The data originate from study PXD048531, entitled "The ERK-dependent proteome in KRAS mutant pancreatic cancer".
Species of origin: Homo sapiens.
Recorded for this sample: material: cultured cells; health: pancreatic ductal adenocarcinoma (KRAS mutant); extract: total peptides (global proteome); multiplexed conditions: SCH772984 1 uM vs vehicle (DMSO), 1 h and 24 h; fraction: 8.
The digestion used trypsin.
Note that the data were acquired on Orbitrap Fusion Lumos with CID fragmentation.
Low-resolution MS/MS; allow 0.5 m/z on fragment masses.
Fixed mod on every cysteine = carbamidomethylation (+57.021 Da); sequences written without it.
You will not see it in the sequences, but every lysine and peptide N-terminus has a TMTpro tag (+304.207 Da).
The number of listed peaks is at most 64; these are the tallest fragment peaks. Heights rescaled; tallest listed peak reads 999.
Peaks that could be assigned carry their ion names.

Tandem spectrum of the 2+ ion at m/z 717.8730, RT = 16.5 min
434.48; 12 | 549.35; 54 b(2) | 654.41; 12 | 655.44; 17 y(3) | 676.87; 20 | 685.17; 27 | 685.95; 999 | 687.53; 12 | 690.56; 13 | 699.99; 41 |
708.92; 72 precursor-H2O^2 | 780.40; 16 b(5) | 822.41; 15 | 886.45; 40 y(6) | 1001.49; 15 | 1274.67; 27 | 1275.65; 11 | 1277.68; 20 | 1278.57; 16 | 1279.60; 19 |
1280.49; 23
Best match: EDSGSGM(ox)K
Match confidence: fairly high
PTMs: oxidation on M7
Matched intensity: 13%
Bonds covered: 2 of 7
Stretches of unproven order: E1-D2, S3-S5, G6-K8